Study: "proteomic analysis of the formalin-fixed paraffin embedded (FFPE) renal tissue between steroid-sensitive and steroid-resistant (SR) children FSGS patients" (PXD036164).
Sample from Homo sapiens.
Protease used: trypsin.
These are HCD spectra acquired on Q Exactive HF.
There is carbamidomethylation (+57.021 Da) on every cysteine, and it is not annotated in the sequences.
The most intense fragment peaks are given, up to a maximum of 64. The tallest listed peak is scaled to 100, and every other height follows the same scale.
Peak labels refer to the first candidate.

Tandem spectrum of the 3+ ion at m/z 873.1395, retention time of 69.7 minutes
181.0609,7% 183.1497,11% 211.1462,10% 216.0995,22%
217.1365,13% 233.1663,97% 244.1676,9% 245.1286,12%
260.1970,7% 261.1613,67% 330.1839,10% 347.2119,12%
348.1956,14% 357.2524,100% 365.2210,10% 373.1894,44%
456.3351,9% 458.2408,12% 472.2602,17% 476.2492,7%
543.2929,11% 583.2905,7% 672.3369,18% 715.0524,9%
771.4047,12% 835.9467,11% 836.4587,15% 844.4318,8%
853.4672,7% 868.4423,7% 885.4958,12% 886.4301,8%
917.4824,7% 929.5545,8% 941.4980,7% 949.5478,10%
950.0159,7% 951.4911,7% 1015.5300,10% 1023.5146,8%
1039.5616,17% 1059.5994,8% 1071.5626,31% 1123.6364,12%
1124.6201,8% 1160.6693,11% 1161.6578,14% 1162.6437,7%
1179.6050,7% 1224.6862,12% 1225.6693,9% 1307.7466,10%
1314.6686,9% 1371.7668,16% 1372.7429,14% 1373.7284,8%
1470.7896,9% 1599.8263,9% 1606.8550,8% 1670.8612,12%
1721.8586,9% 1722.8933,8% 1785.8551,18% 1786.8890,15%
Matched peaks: internal PL-CO at 183.1497, internal PL at 211.1462, internal SQ at 216.0995, internal PF-CO at 217.1365, a2 at 233.1663, internal PF at 245.1286, y2 at 260.1970, b2 at 261.1613, b3-H2O at 330.1839, b3 at 348.1956, y3 at 357.2524, internal QPF at 373.1894, b4-H2O at 458.2408, internal PFQV at 472.2602, b4 at 476.2492, internal PFQVA at 543.2929, internal PFQVAE at 672.3369, y15(2+) at 835.9467, y16(2+) at 885.4958, y8 at 929.5545, y19(2+) at 1071.5626, y10 at 1123.6364, b21(2+) at 1179.6050, y11 at 1224.6862, y12-CH4SO at 1307.7466, y12 at 1371.7668, y13 at 1470.7896, y14 at 1599.8263, y15 at 1670.8612
Best hit: FLSQPFQVAEVFTGHM[Oxidation]GK[Formyl]LVPLK
Conf.: 0.80
Measured neutral mass: 2616.397 Da